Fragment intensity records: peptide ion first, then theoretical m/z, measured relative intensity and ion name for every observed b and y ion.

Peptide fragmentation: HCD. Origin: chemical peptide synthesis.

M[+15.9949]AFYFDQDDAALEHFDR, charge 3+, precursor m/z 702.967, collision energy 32
175.119	41	y1
219.080	100	b2
219.111	5	y3^2
287.640	14	y4^2
290.146	14	y2
352.162	3	y5^2
366.148	98	b3
408.704	10	y6^2
437.214	40	y3
444.222	9	y7^2
479.741	12	y8^2
529.212	11	b4
537.254	10	y9^2
574.273	91	y4
594.768	9	y10^2
658.797	15	y11^2
676.280	6	b5
703.316	79	y5
716.310	33	y12^2
789.845	44	y13^2
791.307	2	b6
816.400	68	y6
871.376	25	y14^2
887.437	69	y7
944.910	10	y15^2
958.474	53	y8
1073.501	43	y9
1149.419	2	b9
1188.528	50	y10
1316.587	21	y11
1431.614	31	y12
1578.682	13	y13

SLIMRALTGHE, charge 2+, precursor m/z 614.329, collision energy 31
148.060	22	y1
201.123	31	b2
285.119	49	y2
314.207	14	b3
342.141	31	y3
443.188	29	y4
457.729	9	y8^2
514.271	36	y9^2
540.803	79	b10^2
556.273	6	y5
570.813	7	y10^2
601.349	11	b5
627.310	7	y6
672.386	8	b6
783.411	10	y7
785.470	32	b7
886.518	37	b8
914.451	31	y8
943.539	100	b9
1027.535	26	y9

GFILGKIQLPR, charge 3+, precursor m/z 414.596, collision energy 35
175.119	15	y1
205.097	34	b2
272.172	25	y2
318.181	11	b3
377.750	30	y6^2
385.256	25	y3
406.261	77	y7^2
462.803	66	y8^2
513.314	84	y4
519.345	15	y9^2
626.398	100	y5
754.493	6	y6
811.515	72	y7
924.599	8	y8

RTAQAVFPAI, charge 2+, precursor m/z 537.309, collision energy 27
132.102	10	y1
203.139	2	y2
300.192	59	y3
314.182	7	b6^2
387.716	8	b7^2
436.243	5	b8^2
447.260	10	y4
528.289	5	b5
627.357	34	b6
774.426	100	b7
942.516	19	b9

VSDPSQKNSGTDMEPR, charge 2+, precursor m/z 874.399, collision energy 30
272.172	20	y2
302.135	1	b3
532.255	10	y4
567.764	1	y10^2
631.793	2	y11^2
675.309	1	y12^2
723.836	100	y13^2
781.349	8	y14^2
805.351	5	y7
824.865	6	y15^2
856.416	4	b8
892.383	8	y8
1006.426	20	y9
1134.521	11	y10
1216.544	4	b12
1262.579	2	y11
1349.611	2	y12
1476.627	4	b14

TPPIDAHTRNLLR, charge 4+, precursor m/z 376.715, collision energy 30
175.119	17	y1
199.108	6	b2
288.203	3	y2
303.851	8	y7^3
327.530	13	y8^3
336.219	2	y5^2
365.872	1	y9^3
386.743	17	y6^2
401.287	1	y3
403.567	2	y10^3
435.918	48	y11^3
455.272	10	y7^2
468.269	7	y12^3
490.791	48	y8^2
495.262	1	b9^2
515.330	3	y4
524.271	1	b5
548.305	100	y9^2
604.847	67	y10^2
653.373	24	y11^2

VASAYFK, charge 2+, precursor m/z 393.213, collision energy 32
147.113	33	y1
171.113	44	b2
258.145	2	b3
294.181	100	y2
343.679	1	y6^2
457.245	37	y3
528.282	17	y4
615.314	69	y5
686.351	70	y6

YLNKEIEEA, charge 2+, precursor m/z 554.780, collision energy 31
219.098	18	y2
277.155	62	b2
348.140	8	y3
381.213	5	b6^2
391.198	16	b3
445.735	6	b7^2
510.256	6	b8^2
519.293	19	b4
648.335	72	b5
718.362	16	y6
761.419	58	b6
832.405	100	y7
890.462	75	b7
945.489	25	y8
1019.504	10	b8

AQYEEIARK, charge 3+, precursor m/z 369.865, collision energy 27
147.113	8	y1
187.629	3	y3^2
200.103	50	b2
244.171	17	y4^2
303.214	13	y2
308.692	9	y5^2
363.166	4	b3
373.214	24	y6^2
374.251	85	y3
454.745	100	y7^2
487.335	60	y4
492.209	2	b4
518.775	6	y8^2
616.378	99	y5
621.251	1	b5
745.420	41	y6
908.484	2	y7

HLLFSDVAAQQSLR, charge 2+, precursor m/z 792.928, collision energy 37
175.119	18	y1
251.150	100	b2
288.203	3	y2
364.234	15	b3
375.235	4	y3
503.294	4	y4
511.303	3	b4
631.352	4	y5
702.389	8	y6
713.362	4	b6
773.426	16	y7
812.430	2	b7
872.495	39	y8
883.467	2	b8
987.522	12	y9
1074.554	33	y10
1210.621	2	b11
1221.622	46	y11
1334.706	72	y12
1447.790	20	y13

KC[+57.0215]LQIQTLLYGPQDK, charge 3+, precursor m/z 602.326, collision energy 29
147.113	2	y1
244.129	2	y4^2
262.140	4	y2
265.641	3	b4^2
289.133	2	b2
322.183	3	b5^2
354.172	8	y6^2
386.213	5	b6^2
390.198	1	y3
402.217	2	b3
410.714	3	y7^2
436.737	19	b7^2
467.256	1	y8^2
487.251	27	y4
493.279	4	b8^2
517.779	1	y9^2
530.276	20	b4
544.273	72	y5
549.821	2	b9^2
643.360	22	b5
707.336	100	y6
771.418	10	b6
772.419	3	b13^2
820.420	64	y7
872.466	25	b7
933.504	15	y8
985.550	22	b8
1034.552	19	y9
1098.634	10	b9
1162.610	2	y10